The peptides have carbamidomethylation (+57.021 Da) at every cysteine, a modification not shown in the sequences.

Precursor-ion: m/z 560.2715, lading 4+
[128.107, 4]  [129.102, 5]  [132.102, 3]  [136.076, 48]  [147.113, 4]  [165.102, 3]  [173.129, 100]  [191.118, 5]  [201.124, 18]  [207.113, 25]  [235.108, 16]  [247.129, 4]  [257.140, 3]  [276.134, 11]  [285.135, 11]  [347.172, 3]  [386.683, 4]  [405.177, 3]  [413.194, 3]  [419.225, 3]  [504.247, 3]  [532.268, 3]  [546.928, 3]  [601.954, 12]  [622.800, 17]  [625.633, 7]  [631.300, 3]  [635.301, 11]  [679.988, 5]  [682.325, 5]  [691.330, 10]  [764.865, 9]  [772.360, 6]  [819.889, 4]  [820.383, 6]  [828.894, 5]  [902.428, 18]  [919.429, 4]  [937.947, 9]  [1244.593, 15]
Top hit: SIYAFQFHPEVFHSEQGSK (prob. 0.99)
Theoretical neutral mass: 2237.0542 Da; Bond coverage: 12 of 18; From protein: GMP synthase [glutamine-hydrolyzing] (guaA, A0AA86AM51); Species: Sulfurospirillum multivorans; Measured neutral mass: 2237.057 Da; Order not fixed by the main ion series: S1-I2, P9-V11, S14-E15, Q16-S18
Assignments: y1-H2O (129.102) | immonium Y (136.076) | y1 (147.113) | a2 (173.129) | b2 (201.124) | int YA-CO (207.113) | int YA (235.108) | int FH-CO (257.140) | int FQ (276.134) | int FH (285.135) | int AFQ (347.172) | y7^2 (386.683) | int QFH (413.194) | y4 (419.225) | y15^3 (601.954) | y11^2 (622.800) | y16^3 (625.633) | y6 (635.301) | y17^3 (679.988) | y12-H2O^2 (682.325) | y12^2 (691.330) | y13^2 (764.865) | y7 (772.360) | y14-H2O^2 (819.889) | y14-NH3^2 (820.383) | y14^2 (828.894) | y15^2 (902.428) | y8 (919.429) | y16^2 (937.947) | y11 (1244.593)

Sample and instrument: The study's record names Sulfurospirillum multivorans and Sulfurospirillum cavolei NBRC 109482. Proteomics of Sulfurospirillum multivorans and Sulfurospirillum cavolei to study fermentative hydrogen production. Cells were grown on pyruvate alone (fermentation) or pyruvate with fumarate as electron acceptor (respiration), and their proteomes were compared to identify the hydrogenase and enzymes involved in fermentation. Recorded for this sample: material: cells; extract: crude extract, short SDS gel cleanup. Proteolytic enzyme: trypsin. Recorded with HCD fragmentation (instrument: Orbitrap Fusion).